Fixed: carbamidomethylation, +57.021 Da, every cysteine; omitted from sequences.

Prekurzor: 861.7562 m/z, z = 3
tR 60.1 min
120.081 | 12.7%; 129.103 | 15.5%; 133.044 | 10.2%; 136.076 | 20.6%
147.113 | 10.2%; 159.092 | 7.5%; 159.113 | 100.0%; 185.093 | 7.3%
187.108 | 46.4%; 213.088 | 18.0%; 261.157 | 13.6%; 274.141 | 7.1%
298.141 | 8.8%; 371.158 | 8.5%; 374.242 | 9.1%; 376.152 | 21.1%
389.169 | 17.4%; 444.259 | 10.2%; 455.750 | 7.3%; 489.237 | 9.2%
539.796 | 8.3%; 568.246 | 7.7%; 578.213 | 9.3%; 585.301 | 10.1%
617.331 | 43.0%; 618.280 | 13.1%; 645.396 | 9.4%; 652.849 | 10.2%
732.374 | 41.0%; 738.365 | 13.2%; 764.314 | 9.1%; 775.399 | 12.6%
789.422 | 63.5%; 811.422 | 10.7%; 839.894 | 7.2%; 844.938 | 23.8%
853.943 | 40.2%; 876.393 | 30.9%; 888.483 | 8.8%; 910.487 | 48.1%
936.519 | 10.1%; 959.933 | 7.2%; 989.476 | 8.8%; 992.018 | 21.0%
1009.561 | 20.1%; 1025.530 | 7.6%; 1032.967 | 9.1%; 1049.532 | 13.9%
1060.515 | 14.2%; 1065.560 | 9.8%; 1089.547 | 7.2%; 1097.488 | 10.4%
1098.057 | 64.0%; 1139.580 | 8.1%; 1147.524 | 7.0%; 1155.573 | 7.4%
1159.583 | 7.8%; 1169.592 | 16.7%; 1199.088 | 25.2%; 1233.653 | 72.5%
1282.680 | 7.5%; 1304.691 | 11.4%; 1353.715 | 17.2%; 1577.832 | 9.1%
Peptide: SVSDPDYIEPLDINHLETTPATR
How sure: 99%
Alternative assignments: -
Mods: none | Formula: C112H175N29O41 | Calculated monoisotopic mass: 2582.2500 Da | Matched intensity: 55% | Residues whose order the peaks leave open: S1-V2, P10-I13, N14-H15, E17-T19, P20-R23
Explained peaks:
| m/z | ion |
|---|---|
| 444.26 | y4 |
| 775.40 | y7 |
| 888.48 | y8 |
| 1139.58 | y10 |
| 1577.83 | y14 |
| 789.42 | y14^2 |
| 853.94 | y15^2 |
| 910.49 | y16^2 |
| 992.02 | y17^2 |
| 1049.53 | y18^2 |
| 1098.06 | y19^2 |
| 1155.57 | y20^2 |
| 1199.09 | y21^2 |
| 187.11 | b2 |
| 274.14 | b3 |
| 389.17 | b4 |
| 764.31 | b7 |
| 844.94 | y15-H2O^2 |
| 1089.55 | y19-NH3^2 |
| 371.16 | b4-H2O |
| 839.89 | b15-NH3^2 |
| 159.11 | a2 |
| 185.09 | int DP-CO |
| 213.09 | int DP |
| 376.15 | int PDY |
| 489.24 | int PDYI |
| 618.28 | int PDYIE |
| 136.08 | imm(Y) |

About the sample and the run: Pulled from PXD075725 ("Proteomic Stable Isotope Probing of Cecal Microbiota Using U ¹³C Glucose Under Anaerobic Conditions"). Recorded for this sample: organism: mouse cecal microbiota; treatment: 100% U-13C glucose labelling; medium: deoxygenated M9 medium with 0.3 g/L sodium thioglycolate; setting: anaerobic incubation. The proteins had been digested by trypsin. Peptides were fragmented with HCD and the spectra were recorded on Orbitrap Fusion Lumos.